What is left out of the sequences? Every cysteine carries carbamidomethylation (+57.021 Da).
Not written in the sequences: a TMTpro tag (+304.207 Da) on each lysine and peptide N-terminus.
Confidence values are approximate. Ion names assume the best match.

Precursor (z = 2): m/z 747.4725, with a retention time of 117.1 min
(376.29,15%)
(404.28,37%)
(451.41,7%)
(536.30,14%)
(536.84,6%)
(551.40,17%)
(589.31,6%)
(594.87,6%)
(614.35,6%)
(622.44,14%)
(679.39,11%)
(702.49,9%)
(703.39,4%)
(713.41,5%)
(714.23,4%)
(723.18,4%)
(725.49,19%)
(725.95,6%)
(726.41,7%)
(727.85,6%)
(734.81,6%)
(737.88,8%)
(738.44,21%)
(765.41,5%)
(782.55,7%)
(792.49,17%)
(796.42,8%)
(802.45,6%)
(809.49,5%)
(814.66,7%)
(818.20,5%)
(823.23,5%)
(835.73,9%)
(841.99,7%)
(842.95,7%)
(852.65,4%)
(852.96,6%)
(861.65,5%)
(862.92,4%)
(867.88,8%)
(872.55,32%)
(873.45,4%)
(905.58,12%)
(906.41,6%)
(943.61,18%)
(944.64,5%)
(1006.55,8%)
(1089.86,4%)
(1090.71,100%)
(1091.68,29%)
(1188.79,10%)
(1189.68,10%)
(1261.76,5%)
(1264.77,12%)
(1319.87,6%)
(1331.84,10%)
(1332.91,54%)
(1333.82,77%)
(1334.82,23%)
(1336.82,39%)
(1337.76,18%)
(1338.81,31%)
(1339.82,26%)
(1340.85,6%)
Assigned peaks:
- a1+, 376.29
- b1+, 404.28
- b2+, 551.40
- y5+, 589.31
- b3+, 622.44
- b4+, 679.39
- y6+, 702.49
- y6+ isotope, 703.39
- p-H2O++, 738.44
- b5+, 792.49
- y8+, 872.55
- y8+ isotope, 873.45
- b6+, 905.58
- b6+ isotope, 906.41
- y9+, 943.61
- y9+ isotope, 944.64
- b7+, 1006.55
- y10+, 1090.71
- y10+ isotope, 1091.68
- b9-H2O+, 1188.79
- b10+, 1319.87
Putative IDs: {"VFAGILTTVLR": "99%"}
Modified residues: only the fixed ones
Formula: C64[13C]7H121N15[15N]2O17
Explained intensity: 42%
Bonds covered: 8 of 10
Order not shown by the fragments: T8-L10

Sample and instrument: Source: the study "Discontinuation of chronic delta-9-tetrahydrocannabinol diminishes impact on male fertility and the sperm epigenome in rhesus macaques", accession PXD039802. The biological source of the sample is Macaca mulatta. Peptides were produced with trypsin as the protease. Measured on Orbitrap Fusion. The fragment scans are low resolution (about ±0.5 m/z).